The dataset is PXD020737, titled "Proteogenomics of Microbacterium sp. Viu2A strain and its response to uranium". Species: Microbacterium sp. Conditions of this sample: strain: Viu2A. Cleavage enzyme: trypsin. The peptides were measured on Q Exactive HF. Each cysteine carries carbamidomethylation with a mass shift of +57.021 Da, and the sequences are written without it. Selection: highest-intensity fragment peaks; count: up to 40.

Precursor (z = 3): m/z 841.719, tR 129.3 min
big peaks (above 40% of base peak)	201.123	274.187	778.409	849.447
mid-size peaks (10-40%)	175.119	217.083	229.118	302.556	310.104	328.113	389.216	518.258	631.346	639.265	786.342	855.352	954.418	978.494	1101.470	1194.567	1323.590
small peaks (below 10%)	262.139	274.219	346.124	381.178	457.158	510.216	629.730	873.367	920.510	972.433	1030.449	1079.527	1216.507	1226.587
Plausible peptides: {"DLPGPEEEFSVEDTEAFIEDVR": "99%"}
Formula: C110H163N25O43; Calculated monoisotopic mass: 2522.1337 Da; Residues whose order the peaks leave open: D1-L2, P3-S10
Annotation: [(175.119, "y1"), (201.123, "a2"), (217.083, "internal DT"), (229.118, "b2"), (274.187, "y2"), (328.113, "internal EDT-H2O"), (346.124, "internal EDT"), (381.178, "internal PGPE"), (389.216, "y3"), (518.258, "y4"), (631.346, "y5"), (639.265, "internal PGPEEE"), (778.409, "y6"), (849.447, "y7"), (978.494, "y8"), (1079.527, "y9"), (1101.470, "b10"), (1194.567, "y10"), (1323.590, "y11")]